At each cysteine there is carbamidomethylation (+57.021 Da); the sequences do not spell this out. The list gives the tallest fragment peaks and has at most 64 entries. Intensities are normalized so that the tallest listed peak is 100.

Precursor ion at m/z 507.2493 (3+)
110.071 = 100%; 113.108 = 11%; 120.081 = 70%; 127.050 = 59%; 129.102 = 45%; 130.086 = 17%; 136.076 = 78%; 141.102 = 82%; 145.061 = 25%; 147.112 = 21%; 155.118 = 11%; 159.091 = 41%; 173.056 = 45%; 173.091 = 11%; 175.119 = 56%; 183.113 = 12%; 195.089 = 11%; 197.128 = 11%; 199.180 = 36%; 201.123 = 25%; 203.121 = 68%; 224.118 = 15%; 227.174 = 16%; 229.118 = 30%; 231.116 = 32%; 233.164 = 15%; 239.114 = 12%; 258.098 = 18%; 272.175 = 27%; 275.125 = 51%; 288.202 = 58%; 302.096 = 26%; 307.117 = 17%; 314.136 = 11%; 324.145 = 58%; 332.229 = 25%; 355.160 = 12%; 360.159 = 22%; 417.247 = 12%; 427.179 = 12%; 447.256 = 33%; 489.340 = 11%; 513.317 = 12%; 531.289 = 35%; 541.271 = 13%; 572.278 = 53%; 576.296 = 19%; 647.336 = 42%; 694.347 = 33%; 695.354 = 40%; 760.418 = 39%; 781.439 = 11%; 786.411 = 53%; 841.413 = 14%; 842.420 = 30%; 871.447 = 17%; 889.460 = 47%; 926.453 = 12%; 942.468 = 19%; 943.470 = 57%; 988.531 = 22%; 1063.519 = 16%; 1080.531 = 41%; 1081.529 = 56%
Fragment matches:
y1-H2O 129.102
y1-NH3 130.086
a2 145.061
y1 147.112
b2 173.056
b3 302.096
y3 332.229
y4 447.256
y5 576.296
y6 647.336
y7 760.418
y8-H2O 871.447
y8 889.460
y9 988.531
Matches:
1) GDEVMVELAEN[Deamidated]GKK, almost certain, 99%
PTMs: deamidation on N11; Error: +1.6 ppm; Bonds covered: 10 of 13; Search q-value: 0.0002; Taxon: Mus musculus; Order not fixed by the main ion series: G1-D2, V4-M5, G12-K13

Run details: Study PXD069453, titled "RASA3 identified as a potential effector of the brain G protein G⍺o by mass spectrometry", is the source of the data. The sample material stems from Mus musculus. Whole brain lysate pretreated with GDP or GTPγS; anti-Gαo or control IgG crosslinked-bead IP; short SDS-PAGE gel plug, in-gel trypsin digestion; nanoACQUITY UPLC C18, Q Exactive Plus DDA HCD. The sample: material: whole brain lysate immunoprecipitate; treatment: anti-Gαo IP, GTPγS; dose: 100 µM nucleotide; extract: gel plug in-gel tryptic digest. The protease here was trypsin. Mass spectrometer: Q Exactive Plus. Fragmentation method: HCD.